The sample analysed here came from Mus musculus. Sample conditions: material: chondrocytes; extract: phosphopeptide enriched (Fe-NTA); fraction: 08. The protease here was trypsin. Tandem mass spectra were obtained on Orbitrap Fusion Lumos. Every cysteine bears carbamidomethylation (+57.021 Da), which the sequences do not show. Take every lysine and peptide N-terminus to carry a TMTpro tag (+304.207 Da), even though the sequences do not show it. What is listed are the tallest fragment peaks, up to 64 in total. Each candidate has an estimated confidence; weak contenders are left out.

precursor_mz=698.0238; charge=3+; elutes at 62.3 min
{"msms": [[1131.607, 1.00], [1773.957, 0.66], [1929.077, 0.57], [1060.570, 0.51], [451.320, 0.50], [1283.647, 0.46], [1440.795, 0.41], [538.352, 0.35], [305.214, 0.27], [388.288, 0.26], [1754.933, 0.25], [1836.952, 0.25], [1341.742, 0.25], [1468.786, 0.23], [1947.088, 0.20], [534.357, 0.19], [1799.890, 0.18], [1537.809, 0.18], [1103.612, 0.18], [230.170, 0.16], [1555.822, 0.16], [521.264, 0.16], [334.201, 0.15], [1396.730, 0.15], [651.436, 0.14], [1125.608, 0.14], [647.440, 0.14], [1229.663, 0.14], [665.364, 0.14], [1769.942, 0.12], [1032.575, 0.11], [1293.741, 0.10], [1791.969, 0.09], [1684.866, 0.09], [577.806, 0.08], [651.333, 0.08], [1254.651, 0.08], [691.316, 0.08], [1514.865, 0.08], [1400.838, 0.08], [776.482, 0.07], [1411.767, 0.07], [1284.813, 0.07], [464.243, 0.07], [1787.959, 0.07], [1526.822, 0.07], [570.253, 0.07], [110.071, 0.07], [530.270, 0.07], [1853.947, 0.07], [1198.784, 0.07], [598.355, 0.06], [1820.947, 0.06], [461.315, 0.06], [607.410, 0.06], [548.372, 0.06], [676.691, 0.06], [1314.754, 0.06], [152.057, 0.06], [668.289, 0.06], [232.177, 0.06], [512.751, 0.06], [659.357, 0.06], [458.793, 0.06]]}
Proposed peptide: RHS[Phospho]MENLELM[Oxidation]K
Match confidence: secure, 99%
Modifications: phosphorylation on S3 and oxidation on M10
Formula: C73[13C]14H149N20[15N]4O28PS2
Monoisotopic mass: 2091.0503 Da
Explained intensity: 25%
Backbone bonds with an ion: 5 of 10
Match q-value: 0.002
Source protein: G-protein-signaling modulator 2 (Gpsm2, Q8VDU0)
Location: 406-416
Order taken from the database: H2-N6, L7-E8
Interpreted peaks:
110.071  H immonium
305.214  cleaved tag
334.201  b3-H3PO4²⁺
451.320  y1
461.315  b1
464.243  b5-H3PO4²⁺
521.264  b6-H3PO4²⁺
534.357  y2-CH4SO
570.253  b6²⁺
577.806  b7-H3PO4²⁺
598.355  y2
647.440  y3-CH4SO
665.364  precursor-H3PO4³⁺
676.691  precursor-CH4SO³⁺
691.316  b8²⁺
776.482  y4-CH4SO
1283.647  b8-H3PO4
1396.730  b9-H3PO4